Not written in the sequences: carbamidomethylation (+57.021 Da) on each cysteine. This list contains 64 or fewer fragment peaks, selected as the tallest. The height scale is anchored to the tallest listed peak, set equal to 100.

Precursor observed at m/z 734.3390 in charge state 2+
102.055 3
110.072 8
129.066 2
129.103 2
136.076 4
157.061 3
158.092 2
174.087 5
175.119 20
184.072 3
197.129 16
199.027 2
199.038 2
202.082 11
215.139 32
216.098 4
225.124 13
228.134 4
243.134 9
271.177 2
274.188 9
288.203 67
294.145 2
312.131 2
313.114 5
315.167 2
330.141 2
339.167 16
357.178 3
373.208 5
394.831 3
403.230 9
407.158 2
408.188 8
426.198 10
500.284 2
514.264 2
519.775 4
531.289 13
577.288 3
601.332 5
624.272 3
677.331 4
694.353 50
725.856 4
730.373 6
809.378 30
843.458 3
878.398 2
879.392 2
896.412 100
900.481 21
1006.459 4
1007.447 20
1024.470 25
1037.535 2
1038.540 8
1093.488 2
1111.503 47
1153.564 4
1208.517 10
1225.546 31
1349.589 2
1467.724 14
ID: ELNSQSDYQDIR, probability 0.99
Modified residues: none
Calculated mass: 1466.6638 Da
Precursor mass error: -0.2 ppm
Matched intensity: 76%
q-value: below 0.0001
Labelled peaks: y7 (896.412), y2 (288.203), y5 (694.353), y9 (1111.503), a2 (215.139), y10 (1225.546), y6 (809.378), y8 (1024.470), y8-NH3 (1007.447), y1 (175.119), b3-H2O (339.167), y4 (531.289), b2-H2O (225.124), b4-H2O (426.198), y10-NH3 (1208.517), b2 (243.134), y3 (403.230), internal SQ (216.098), y5-NH3 (677.331), y8-H2O (1006.459), imm Y (136.076), internal LN (228.134), a1 (102.055), b3 (357.178), y7-NH3 (879.392), internal NSQ (330.141), y9-H2O (1093.488), internal DYQ (407.158), y2-NH3 (271.177), y7-H2O (878.398), y4-NH3 (514.264), y1-NH3 (158.092), internal NSQ-H2O (312.131)
Further peaks fit a co-eluting peptide: NSLDHGIETPEVR [z=2] - b2 (202.082), y2 (274.188), b3 (315.167), y4 (500.284), y5 (601.332), b6 (624.272), y6 (730.373), y7 (843.458), y8 (900.481), y9 (1037.535)

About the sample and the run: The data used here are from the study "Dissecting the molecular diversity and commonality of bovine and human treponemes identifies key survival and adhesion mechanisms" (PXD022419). Sample details: organism: Treponema phagedenis; material: cell pellet. Proteins were proteolysed with trypsin. The instrument was Q Exactive.